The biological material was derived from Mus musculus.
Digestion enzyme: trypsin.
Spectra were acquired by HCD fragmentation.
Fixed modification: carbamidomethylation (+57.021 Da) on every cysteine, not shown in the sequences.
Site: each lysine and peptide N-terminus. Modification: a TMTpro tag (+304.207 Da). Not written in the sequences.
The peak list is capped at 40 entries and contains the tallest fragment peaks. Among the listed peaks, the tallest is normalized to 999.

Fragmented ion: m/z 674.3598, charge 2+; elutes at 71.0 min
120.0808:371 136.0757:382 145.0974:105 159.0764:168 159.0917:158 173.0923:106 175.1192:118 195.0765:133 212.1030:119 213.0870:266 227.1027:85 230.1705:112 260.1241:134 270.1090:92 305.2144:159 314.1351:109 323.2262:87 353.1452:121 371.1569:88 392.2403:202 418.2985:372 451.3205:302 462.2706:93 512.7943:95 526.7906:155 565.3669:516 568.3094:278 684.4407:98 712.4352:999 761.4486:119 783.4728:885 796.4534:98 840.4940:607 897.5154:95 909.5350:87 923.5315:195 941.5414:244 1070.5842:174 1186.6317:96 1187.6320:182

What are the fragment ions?
- 120.0808: F immonium
- 145.0974: int(TA-CO)
- 159.0764: y(2)-H2O
- 173.0923: int(TA)
- 260.1241: y(3)-H2O
- 305.2144: whole tag
- 418.2985: b(1)
- 565.3669: b(2)
- 684.4407: a(3)
- 712.4352: b(3)
- 783.4728: b(4)
- 840.4940: b(5)
- 923.5315: b(6)-H2O
- 941.5414: b(6)
- 1070.5842: b(7)

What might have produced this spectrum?
IFFAGTETAS
Estimated probability: 0.99

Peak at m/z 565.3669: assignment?
m/z 565.3669 corresponds to b(2), i.e. the first 2 residues (IF), charge 1+.

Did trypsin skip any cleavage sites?
It has none.

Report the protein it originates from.
Amine oxidase [flavin-containing] B (Maob, Q8BW75), residues 421 to 430.